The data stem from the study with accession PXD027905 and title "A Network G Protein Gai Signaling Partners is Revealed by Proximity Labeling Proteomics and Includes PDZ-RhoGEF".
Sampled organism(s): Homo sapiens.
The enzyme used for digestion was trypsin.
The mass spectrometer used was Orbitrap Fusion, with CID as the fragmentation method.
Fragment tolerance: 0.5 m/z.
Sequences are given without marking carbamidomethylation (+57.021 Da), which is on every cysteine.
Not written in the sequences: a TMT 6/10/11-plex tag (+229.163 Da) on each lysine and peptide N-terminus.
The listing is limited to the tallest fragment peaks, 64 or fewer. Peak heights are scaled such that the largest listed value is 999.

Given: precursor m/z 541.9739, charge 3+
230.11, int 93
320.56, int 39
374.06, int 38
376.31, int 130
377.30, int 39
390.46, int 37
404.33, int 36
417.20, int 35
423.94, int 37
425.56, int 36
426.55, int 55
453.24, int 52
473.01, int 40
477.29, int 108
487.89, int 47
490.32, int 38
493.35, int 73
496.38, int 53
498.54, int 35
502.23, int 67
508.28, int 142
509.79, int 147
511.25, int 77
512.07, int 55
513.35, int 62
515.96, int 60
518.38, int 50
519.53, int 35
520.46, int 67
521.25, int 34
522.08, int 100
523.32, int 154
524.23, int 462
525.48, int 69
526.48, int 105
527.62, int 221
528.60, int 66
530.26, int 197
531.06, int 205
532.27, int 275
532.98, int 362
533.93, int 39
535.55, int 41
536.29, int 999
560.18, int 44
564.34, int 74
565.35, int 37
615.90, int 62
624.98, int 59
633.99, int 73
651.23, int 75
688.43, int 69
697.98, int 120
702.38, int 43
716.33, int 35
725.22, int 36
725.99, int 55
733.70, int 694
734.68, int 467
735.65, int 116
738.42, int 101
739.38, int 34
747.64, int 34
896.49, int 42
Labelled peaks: [(376.31, "y1 +K"), (477.29, "y2 +T"), (564.34, "y3 +S"), (738.42, "y5 +SS"), (896.49, "y7 +SA"), (532.98, "y9^2 +PA"), (404.33, "b2 +SS"), (531.06, "b9^2"), (532.27, "a3"), (524.23, "y9-H2O^2 or y9-NH3^2"), (536.29, "precursor-H2O^3"), (377.30, "y1+i"), (565.35, "y3+i"), (739.38, "y5+i")]
Best hit: SSRPASASSSTK
Estimated confidence: almost certain
Molecular formula: C61[13C]8H120N18[15N]2O24
Theoretical neutral mass: 1622.8993 Da
Intensity explained: 39%
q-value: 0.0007
From protein: Nuclear receptor coactivator 6 (NCOA6, Q14686)
Location: 2038-2049
Taxon: Homo sapiens
Neutral mass: 1622.900 Da
Order not shown by the fragments: S1-S2, P4-A5, S6-A7